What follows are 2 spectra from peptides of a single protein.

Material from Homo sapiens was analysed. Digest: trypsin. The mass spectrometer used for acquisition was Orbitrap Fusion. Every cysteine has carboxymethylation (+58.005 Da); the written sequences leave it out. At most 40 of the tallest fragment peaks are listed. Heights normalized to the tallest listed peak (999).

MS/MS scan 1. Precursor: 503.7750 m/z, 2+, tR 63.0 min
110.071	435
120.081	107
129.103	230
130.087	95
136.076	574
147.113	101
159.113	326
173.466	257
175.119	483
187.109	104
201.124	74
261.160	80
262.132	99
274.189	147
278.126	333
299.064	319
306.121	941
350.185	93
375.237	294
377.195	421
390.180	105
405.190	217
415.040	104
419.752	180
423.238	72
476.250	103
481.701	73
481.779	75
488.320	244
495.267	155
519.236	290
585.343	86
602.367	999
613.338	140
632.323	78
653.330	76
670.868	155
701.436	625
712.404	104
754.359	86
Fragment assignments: 110.071 is imm H | 175.119 is y1 | 201.124 is int(TV) | 274.189 is y2 | 278.126 is a3 | 306.121 is b3 | 375.237 is y3 | 377.195 is a4 | 405.190 is b4 | 419.752 is y7²⁺ | 488.320 is y4 | 495.267 is precursor-NH3²⁺ | 519.236 is b5 | 585.343 is y5-NH3 | 602.367 is y5 | 632.323 is b6 | 701.436 is y6
Shortlist:
1. [Gln->pyro-Glu]-QGHVNLTVR - high, 99%

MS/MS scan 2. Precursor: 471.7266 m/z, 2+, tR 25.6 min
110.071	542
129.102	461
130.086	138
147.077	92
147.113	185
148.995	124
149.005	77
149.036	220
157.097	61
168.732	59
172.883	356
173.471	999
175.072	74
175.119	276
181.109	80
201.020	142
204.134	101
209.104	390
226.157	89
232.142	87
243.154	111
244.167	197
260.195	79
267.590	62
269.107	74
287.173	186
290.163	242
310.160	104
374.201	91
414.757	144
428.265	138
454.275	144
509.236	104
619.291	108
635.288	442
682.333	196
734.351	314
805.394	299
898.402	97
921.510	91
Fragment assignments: 110.071 is imm H | 175.119 is y1 | 181.109 is a2 | 209.104 is b2 | 290.163 is b3-H2O | 635.288 is y5 | 734.351 is y6 | 805.394 is y7
Shortlist:
1. HAVPCTTR - fairly high, 95%

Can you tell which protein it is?
Membrane-associated guanylate kinase, WW and PDZ domain-containing protein 1 (MAGI1, Q96QZ7).

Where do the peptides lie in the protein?
HAVPCTTR (140-147), QGHVNLTVR (914-922).

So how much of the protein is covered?
The peptides cover 17 of the 1491 residues, i.e. 1%.